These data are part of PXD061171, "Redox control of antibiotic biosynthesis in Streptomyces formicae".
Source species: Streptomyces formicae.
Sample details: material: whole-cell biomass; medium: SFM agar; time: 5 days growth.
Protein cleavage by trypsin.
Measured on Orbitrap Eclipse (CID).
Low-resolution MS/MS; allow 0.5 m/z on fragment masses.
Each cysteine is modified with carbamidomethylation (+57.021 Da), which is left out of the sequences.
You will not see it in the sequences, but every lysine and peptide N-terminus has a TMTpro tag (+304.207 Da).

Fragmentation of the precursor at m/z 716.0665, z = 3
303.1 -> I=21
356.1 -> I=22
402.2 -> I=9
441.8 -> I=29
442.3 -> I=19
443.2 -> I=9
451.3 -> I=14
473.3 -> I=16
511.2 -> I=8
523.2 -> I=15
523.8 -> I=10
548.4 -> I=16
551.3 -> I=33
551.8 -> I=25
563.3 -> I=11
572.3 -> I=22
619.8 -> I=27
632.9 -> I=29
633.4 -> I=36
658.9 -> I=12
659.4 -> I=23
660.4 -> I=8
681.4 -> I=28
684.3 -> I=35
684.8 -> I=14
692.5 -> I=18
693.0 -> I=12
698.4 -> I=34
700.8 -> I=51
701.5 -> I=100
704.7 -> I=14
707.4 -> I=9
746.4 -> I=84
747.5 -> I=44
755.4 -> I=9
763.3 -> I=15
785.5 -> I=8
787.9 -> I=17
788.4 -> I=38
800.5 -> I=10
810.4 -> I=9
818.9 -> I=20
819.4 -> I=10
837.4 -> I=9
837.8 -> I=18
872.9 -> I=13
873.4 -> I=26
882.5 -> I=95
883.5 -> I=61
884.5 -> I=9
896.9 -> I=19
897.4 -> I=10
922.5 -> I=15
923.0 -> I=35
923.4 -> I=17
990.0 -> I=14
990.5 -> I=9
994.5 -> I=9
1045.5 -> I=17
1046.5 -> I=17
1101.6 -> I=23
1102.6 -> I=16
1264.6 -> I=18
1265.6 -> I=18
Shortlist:
1. LAGLSPEEYPNVVAVGAR (99%)
Molecular formula: C90[13C]7H157N23[15N]2O29; Theoretical neutral mass: 2145.1755 Da; Cleavages seen: 9 of 17; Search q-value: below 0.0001; Organism: Streptomyces formicae; Neutral mass: 2145.178 Da
What each peak is:
m/z 303.1: y3
m/z 402.2: y4
m/z 473.3: y5
m/z 572.3: y6
m/z 785.5: y8
m/z 882.5: y9
m/z 441.8: y9 2+
m/z 1045.5: y10
m/z 523.2: y10 2+
m/z 700.8: y13 2+
m/z 659.4: b4
m/z 746.4: b5
m/z 1101.6: b8
m/z 551.3: b8 2+
m/z 1264.6: b9
m/z 632.9: b9 2+
m/z 681.4: b10 2+
m/z 787.9: b12 2+
m/z 837.4: b13 2+
m/z 873.4: b14 2+
m/z 923.0: b15 2+
m/z 660.4: b4 isotope
m/z 747.5: b5 isotope
m/z 883.5: y9 isotope
m/z 1102.6: b8 isotope